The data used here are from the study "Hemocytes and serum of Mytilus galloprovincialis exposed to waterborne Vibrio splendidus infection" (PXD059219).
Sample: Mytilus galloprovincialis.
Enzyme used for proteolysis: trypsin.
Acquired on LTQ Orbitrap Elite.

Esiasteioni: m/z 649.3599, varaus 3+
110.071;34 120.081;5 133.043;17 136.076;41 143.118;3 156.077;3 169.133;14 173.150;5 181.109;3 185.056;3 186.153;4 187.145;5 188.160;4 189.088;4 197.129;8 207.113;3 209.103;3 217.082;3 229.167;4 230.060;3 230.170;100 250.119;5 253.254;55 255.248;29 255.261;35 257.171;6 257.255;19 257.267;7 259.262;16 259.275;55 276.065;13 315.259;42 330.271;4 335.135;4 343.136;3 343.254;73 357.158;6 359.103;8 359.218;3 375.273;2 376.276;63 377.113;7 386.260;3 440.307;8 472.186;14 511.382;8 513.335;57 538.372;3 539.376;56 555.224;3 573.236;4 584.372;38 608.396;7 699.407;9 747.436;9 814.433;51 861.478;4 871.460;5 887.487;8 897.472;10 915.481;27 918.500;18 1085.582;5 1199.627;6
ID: (tmt)-IPVC(cam)DTLGNYAHK(tmt)
Match probability: 0.99
Modifications: a TMT 6/10/11-plex tag on the N-terminus, carbamidomethylation on C4 and a TMT 6/10/11-plex tag on K13 | Elemental formula: C81[13C]8H142N20[15N]2O24S | Theoretical neutral mass: 1945.0497 Da | Error: +4.2 ppm | Intensity explained: 72% | Cleavages seen: 12 of 12 | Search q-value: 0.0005 | From protein: Thyroglobulin type-1 domain-containing protein (MGAL_10B089008, A0A8B6C4T2) | Protein positions: 50-62 | Measured neutral mass: 1945.058 Da | Residues the ladder does not order: none
Annotated peaks:
mz,ion
376.276,y1 +K(tmt)
513.335,y2 +H
257.171,y2++
584.372,y3 +A
747.436,y4 +Y
861.478,y5 +N
918.500,y6 +G
343.254,b1 +(tmt)-I
440.307,b2 +P
539.376,b3 +V
699.407,b4 +C(cam)
814.433,b5 +D
915.481,b6 +T
1085.582,b8 +LG
1199.627,b9 +N
897.472,b6-H2O
315.259,a1
511.382,a3
887.487,a6
169.133,int PV-CO
181.109,int AH-CO
189.088,int DT-CO
197.129,int PV
209.103,int AH
217.082,int DT
276.065,int C(cam)D
335.135,int GNY
357.158,int PVC(cam)
359.103,int C(cam)DT-H2O
377.113,int C(cam)DT
472.186,int PVC(cam)D
573.236,int PVC(cam)DT
110.071,imm(H)
133.043,imm(C(cam))
136.076,imm(Y)
230.170,tag ion